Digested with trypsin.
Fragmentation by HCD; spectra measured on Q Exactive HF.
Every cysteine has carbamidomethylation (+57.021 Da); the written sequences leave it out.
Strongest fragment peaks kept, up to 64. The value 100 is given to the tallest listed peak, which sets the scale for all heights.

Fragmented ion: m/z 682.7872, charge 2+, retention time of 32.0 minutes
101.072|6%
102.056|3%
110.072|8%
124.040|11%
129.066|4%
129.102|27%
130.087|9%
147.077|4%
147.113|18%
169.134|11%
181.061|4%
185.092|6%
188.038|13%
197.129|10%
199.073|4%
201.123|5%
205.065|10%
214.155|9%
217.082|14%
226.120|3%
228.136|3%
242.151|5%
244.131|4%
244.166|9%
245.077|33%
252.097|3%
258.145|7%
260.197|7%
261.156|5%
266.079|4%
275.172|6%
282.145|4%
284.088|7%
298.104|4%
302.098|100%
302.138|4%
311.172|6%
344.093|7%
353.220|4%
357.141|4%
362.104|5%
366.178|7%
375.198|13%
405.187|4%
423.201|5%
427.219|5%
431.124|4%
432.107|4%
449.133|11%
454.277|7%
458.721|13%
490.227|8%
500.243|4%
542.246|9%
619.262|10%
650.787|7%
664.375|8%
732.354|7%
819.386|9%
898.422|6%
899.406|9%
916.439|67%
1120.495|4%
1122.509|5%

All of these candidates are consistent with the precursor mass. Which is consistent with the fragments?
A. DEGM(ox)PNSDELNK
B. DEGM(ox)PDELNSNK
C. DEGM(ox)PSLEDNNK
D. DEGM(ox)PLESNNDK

Option C. A count of matched b and y ions gives 9 for A, 9 for B, 13 for C and 9 for D.

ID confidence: almost certain, 99%
Fragment assignments:
102.06	imm E
129.10	y(1)-H2O
130.09	y(1)-NH3
147.11	y(1)
185.09	int(PS)
201.12	int(SL)
205.07	int(GM(ox))
217.08	a(2)
244.13	y(2)-NH3
245.08	b(2)
261.16	y(2)
284.09	b(3)-H2O
302.10	b(3)
375.20	y(3)
427.22	int(PSLE)
431.12	b(4)-H2O
449.13	b(4)
458.72	y(8)++
490.23	y(4)
542.25	int(PSLED)
619.26	y(5)
650.79	parent-CH4SO++
732.35	y(6)
819.39	y(7)
898.42	y(8)-H2O
899.41	y(8)-NH3
916.44	y(8)
1120.50	y(10)